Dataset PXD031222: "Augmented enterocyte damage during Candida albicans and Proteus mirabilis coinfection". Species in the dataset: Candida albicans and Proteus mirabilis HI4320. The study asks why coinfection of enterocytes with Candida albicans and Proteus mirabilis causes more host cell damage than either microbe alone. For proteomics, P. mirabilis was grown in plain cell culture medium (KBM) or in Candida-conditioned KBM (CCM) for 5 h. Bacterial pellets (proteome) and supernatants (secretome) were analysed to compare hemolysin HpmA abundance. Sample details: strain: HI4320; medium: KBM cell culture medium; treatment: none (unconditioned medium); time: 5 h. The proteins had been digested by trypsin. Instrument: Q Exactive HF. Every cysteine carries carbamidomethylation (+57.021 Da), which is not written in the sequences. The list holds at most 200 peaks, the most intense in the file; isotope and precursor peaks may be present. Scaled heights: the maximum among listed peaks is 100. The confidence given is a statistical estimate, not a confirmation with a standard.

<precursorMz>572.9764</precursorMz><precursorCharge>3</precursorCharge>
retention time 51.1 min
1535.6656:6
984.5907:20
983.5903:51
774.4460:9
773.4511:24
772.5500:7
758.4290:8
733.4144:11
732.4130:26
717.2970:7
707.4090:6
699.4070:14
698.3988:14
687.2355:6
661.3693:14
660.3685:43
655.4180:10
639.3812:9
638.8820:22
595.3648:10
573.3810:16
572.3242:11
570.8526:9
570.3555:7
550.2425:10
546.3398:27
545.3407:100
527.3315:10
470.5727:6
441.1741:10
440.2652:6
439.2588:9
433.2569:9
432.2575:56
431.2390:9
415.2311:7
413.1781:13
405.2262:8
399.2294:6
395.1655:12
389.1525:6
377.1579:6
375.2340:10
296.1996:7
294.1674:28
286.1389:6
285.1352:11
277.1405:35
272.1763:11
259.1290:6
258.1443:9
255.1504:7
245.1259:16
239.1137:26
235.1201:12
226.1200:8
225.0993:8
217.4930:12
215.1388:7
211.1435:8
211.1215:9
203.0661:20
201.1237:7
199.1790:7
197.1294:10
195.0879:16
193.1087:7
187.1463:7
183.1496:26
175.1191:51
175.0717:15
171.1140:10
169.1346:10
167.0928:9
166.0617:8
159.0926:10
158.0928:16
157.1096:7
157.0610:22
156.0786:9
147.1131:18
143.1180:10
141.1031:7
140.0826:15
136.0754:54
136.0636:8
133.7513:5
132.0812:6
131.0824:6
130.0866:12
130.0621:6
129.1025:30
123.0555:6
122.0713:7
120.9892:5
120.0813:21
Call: SDTHHRPILDIGLSR 0.99
Formula: C73H121N25O23
Monoisotopic mass: 1715.9067 Da
Protein match: Oxidoreductase, Fe-S subunit (PMI0070, B4EU07)
Protein's organism: Proteus mirabilis
Measured neutral mass: 1715.907 Da
Residues whose order the peaks leave open: S1-D2, H5-R6, P7-I8, L13-S14
Annotated peaks: 157.1096 is y1-H2O, 158.0928 is y1-NH3, 175.0717 is a2, 175.1191 is y1, 203.0661 is b2, 245.1259 is y2-NH3, 258.1443 is internal GLS, 286.1389 is internal DIG, 375.2340 is y3, 413.1781 is a4, 415.2311 is y4-NH3, 432.2575 is y4, 433.2569 is y4 isotope, 439.2588 is internal PILD, 441.1741 is b4, 527.3315 is y5-H2O, 545.3407 is y5, 546.3398 is y5 isotope, 638.8820 is y11²⁺, 639.3812 is y11²⁺ isotope, 660.3685 is y6, 661.3693 is y6 isotope, 698.3988 is y12-H2O²⁺, 707.4090 is y12²⁺, 773.4511 is y7, 983.5903 is y9, 984.5907 is y9 isotope